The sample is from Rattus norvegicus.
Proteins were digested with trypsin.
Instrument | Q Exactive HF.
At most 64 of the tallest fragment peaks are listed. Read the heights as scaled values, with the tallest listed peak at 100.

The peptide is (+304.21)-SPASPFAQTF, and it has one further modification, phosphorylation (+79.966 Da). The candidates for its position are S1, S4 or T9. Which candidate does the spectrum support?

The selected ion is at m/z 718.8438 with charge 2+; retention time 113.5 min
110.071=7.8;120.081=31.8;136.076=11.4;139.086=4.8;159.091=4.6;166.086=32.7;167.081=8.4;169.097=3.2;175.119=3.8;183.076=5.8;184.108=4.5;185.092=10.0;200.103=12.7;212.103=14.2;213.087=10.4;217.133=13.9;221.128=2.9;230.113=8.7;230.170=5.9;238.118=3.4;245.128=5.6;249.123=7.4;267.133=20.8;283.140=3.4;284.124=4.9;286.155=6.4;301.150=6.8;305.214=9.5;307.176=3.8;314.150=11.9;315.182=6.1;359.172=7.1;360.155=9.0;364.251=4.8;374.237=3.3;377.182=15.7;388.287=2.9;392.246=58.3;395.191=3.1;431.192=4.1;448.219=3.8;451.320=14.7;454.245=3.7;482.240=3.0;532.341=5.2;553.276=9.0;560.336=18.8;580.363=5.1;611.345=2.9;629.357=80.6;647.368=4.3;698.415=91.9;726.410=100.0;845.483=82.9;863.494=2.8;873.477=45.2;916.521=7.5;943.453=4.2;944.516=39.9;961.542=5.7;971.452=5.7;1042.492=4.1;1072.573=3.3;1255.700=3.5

The residue carrying it is S4: (+304.21)-SPAS(+79.97)PFAQTF. Evidence: b1 at 392.246 and b3 at 560.336. Fits S4. Does not fit S1. What is seen for y2 at 267.133, b6 at 971.452 and b7 at 1042.492 fits S4 and does not fit T9.

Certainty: 99%
Fragment assignments: 726.410: b5-H3PO4 | 629.357: b4-H3PO4 | 392.246: b1 | 873.477: b6-H3PO4 | 944.516: b7-H3PO4 | 166.086: y1 | 120.081: immonium F | 267.133: y2 | 560.336: b3 | 377.182: y3-H2O | 212.103: internal-QT-H2O | 217.133: internal-PF-CO | 200.103: internal-AQ | 305.214: tag ion | 230.113: internal-QT | 249.123: y2-H2O | 301.150: internal-AQT | 971.452: b6 | 245.128: internal-PF | 532.341: a3 | 364.251: a1 | 1042.492: b7 | 448.219: y4-H2O | 283.140: internal-AQT-H2O | 1072.573: b8-H3PO4 | 169.097: internal-PA | 395.191: y3